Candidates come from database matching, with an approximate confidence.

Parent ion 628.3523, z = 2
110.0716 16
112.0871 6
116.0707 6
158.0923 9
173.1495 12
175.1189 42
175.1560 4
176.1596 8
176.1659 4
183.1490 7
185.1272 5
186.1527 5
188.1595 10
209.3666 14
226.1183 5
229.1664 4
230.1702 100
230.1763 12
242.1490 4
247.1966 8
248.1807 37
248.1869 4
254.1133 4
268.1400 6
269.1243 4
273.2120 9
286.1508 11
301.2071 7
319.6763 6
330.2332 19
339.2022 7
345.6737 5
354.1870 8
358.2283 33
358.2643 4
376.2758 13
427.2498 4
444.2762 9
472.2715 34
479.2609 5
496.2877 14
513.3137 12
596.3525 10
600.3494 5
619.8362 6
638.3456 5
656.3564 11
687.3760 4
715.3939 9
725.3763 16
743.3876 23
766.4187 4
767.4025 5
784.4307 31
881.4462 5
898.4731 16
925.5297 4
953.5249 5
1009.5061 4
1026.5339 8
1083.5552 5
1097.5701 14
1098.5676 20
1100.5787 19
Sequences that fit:
- [TMT6plex]-QNPSSPLQR - firm, 99%
Modified residues: a TMT 6/10/11-plex tag on the N-terminus
Formula: C50[13C]4H91N16[15N]O17
Mass error: +1.4 ppm
Share of listed intensity explained: 59%
Bond coverage: 7 of 8
From protein: Protein GOLM2 (GOLM2, Q6P4E1)
Location: 315-323
Species: Homo sapiens
Residues the ladder does not order: P6-L7
Ion assignments: 112.0871 (immonium R-NH3); 158.0923 (y1-NH3); 175.1189 (y1); 230.1702 (whole tag); 242.1490 (internal LQ); 286.1508 (y2-NH3); 330.2332 (a1); 339.2022 (internal PLQ); 358.2283 (b1); 444.2762 (a2); 472.2715 (b2); 496.2877 (y4-NH3); 513.3137 (y4); 600.3494 (y5); 619.8362 (parent-NH3(2+)); 638.3456 (b4-H2O); 656.3564 (b4); 687.3760 (y6); 715.3939 (a5); 725.3763 (b5-H2O); 743.3876 (b5); 766.4187 (y7-H2O); 767.4025 (y7-NH3); 784.4307 (y7); 881.4462 (y8-NH3); 898.4731 (y8); 925.5297 (a7); 953.5249 (b7)

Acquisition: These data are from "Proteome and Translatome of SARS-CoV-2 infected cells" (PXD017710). The sample was prepared from Homo sapiens. Recorded for this sample: run type: fraction series; material: cells; fraction: 4. Proteins were subjected to digestion with trypsin. These are HCD spectra acquired on Q Exactive HF.